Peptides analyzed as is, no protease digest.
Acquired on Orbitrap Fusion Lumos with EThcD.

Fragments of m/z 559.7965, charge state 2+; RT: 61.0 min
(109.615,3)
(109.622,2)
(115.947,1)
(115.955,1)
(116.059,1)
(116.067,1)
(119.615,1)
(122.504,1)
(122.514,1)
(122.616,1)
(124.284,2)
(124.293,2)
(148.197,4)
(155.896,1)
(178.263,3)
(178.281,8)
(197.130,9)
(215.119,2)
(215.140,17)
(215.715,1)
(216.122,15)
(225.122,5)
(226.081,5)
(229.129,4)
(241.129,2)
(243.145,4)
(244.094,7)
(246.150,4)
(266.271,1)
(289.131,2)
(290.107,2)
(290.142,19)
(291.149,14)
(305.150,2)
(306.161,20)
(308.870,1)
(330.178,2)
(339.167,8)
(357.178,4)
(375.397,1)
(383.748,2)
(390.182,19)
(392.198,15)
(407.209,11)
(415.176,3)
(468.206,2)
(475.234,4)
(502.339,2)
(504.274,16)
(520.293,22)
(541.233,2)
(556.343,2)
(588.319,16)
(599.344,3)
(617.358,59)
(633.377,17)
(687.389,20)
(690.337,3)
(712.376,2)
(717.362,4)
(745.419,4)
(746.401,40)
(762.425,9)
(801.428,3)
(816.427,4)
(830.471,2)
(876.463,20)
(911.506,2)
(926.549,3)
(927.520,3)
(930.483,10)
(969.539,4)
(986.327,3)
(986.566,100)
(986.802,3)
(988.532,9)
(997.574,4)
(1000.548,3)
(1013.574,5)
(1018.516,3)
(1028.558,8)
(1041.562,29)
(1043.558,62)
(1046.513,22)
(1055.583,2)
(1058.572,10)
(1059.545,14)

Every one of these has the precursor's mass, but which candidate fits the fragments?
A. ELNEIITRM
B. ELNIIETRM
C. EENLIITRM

A fits best. Per candidate, the matched b, y, c and z ions number 14 for A, 11 for B and 11 for C.

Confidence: 0.99
Identified fragments: 306.161 -> y2+ | 407.209 -> y3+ | 520.293 -> y4+ | 633.377 -> y5+ | 762.425 -> y6+ | 876.463 -> y7+ | 290.142 -> z2+ | 504.274 -> z4+ | 617.358 -> z5+ | 746.401 -> z6+ | 357.178 -> b3+ | 969.539 -> b8+ | 830.471 -> c7+ | 986.566 -> c8+ | 289.131 -> y2-NH3+ | 390.182 -> y3-NH3+ | 291.149 -> z2+H+ | 392.198 -> z3+H+ | 225.122 -> b2-H2O+ | 339.167 -> b3-H2O+ | 468.206 -> b4-H2O+ | 215.140 -> a2+ | 226.081 -> int NE-H2O | 244.094 -> int NE